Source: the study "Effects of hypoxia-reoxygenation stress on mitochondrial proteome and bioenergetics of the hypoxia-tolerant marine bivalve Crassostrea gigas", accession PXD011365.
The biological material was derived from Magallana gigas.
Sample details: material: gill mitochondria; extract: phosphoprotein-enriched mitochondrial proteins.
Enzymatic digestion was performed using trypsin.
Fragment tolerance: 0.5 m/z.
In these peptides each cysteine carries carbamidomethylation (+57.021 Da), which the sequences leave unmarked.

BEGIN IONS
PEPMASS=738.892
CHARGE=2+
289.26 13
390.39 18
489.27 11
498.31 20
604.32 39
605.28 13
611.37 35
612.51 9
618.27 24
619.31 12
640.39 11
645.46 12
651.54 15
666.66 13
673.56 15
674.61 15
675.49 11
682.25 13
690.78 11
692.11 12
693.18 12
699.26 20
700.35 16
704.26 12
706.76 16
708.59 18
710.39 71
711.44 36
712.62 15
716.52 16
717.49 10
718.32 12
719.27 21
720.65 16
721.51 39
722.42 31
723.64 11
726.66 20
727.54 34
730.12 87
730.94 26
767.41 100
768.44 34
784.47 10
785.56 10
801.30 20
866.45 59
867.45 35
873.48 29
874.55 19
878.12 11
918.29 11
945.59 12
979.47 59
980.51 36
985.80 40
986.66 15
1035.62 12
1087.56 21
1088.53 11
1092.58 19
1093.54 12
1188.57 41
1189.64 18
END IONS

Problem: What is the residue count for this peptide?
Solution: Peptide length = 14 residues.

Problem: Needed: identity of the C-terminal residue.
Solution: Arginine (R)

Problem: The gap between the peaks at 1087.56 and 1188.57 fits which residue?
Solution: The match is threonine (T): gap 101.01, residue mass 101.05.

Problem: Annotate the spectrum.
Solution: 289.26 = y2 +NR, 489.27 = y4 +VT, 604.32 = y5 +D, 767.41 = y6 +Y, 866.45 = y7 +V, 979.47 = y8 +L, 1092.58 = y9 +I, 498.31 = b6, 611.37 = b7 +L, 710.39 = b8 +V, 873.48 = b9 +Y, 1087.56 = b11 +DV, 1188.57 = b12 +T, 730.12 = precursor-H2O 2+, 605.28 = y5 M+1, 612.51 = b7 M+1, 711.44 = b8 M+1, 768.44 = y6 M+1, 867.45 = y7 M+1, 874.55 = b9 M+1, 980.51 = y8 M+1, 1088.53 = b11 M+1, 1093.54 = y9 M+1, 1189.64 = b12 M+1

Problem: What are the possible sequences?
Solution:
- GAQGAILVYDVTNR | high, 99%

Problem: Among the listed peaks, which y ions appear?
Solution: y2, y4, y5, y6, y7, y8 and y9.